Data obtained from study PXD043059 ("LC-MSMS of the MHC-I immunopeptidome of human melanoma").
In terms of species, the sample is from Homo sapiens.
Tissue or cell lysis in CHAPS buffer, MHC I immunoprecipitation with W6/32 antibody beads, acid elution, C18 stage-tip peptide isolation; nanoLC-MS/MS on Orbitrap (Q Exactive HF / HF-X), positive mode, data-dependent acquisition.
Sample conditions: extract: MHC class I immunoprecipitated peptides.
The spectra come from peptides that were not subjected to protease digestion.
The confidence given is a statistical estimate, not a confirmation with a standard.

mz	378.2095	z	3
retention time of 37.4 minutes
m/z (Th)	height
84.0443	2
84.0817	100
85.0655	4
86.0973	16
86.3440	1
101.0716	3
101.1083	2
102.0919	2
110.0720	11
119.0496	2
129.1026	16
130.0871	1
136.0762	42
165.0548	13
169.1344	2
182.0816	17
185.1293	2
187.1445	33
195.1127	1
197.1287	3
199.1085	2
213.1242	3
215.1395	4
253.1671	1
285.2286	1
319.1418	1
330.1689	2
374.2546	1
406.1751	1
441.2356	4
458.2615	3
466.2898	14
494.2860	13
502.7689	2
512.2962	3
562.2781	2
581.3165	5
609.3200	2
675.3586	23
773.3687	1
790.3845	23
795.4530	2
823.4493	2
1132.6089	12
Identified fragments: 182.0816: y_1 +Y; 319.1418: y_2 +H; 406.1751: y_3 +S; 562.2781: y_4 +R; 675.3586: y_5 +L; 790.3845: y_6 +D; 502.7689: y_8++ +TI; 458.2615: b_4; 773.3687: y_6-NH3; 213.1242: b_2-NH3; 441.2356: b_4-NH3; 101.1083: a_1; 1132.6089: p; 330.1689: TID internal; 494.2860: LRSH internal; 84.0817: imm. K-NH3; 86.0973: imm. L/I; 110.0720: imm. H; 136.0762: imm. Y
Peptide: KTIDLRSHY (high)
Mods: none
Elemental formula: C50H81N15O15
Calculated monoisotopic mass: 1131.6037 Da
Mass error: +2.7 ppm
Intensity explained: 70%
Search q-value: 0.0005
Organism: Homo sapiens